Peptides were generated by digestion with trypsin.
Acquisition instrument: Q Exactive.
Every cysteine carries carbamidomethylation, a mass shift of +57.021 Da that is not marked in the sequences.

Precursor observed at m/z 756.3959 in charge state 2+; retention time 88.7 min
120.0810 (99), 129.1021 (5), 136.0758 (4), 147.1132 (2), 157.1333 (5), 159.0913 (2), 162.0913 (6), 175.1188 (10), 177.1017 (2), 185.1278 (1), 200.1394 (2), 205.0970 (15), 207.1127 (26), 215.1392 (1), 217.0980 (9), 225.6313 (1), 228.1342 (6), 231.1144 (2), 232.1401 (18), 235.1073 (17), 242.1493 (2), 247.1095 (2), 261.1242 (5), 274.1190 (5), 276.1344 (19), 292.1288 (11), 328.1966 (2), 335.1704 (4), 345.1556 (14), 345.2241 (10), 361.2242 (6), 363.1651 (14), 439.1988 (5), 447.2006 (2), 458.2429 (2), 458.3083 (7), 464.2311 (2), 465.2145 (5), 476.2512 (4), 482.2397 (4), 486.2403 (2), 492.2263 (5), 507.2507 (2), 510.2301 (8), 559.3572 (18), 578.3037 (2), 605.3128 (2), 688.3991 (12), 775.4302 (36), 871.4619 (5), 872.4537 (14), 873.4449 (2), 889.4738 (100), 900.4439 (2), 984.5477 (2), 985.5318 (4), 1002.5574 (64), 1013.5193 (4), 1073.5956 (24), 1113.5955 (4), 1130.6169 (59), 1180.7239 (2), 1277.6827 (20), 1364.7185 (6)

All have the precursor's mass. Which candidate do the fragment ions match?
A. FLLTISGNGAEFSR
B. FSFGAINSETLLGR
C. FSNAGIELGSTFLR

Choose B, FSFGAINSETLLGR. Matched b and y ions by option: 2 for A, 16 for B and 4 for C.

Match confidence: 99%
Annotated peaks: {"175.1188": "y1 +R", "232.1401": "y2 +G", "345.2241": "y3 +L", "458.3083": "y4 +L", "559.3572": "y5 +T", "688.3991": "y6 +E", "775.4302": "y7 +S", "889.4738": "y8 +N", "1002.5574": "y9 +I", "1073.5956": "y10 +A", "1130.6169": "y11 +G", "1277.6827": "y12 +F", "1364.7185": "y13 +S", "235.1073": "b2 +FS", "439.1988": "b4 +FG", "510.2301": "b5 +A", "328.1966": "y3-NH3", "871.4619": "y8-H2O", "872.4537": "y8-NH3", "984.5477": "y9-H2O", "985.5318": "y9-NH3", "1113.5955": "y11-NH3", "217.0980": "b2-H2O", "492.2263": "b5-H2O", "605.3128": "b6-H2O", "207.1127": "a2", "482.2397": "a5", "157.1333": "AI-CO internal", "177.1017": "FG-CO internal", "185.1278": "AI internal", "200.1394": "IN-CO internal", "205.0970": "FG internal", "215.1392": "TL internal", "228.1342": "IN internal", "242.1493": "GAI internal", "274.1190": "SFG-H2O internal", "276.1344": "FGA internal", "292.1288": "SFG internal", "363.1651": "SFGA internal", "120.0810": "F immonium"}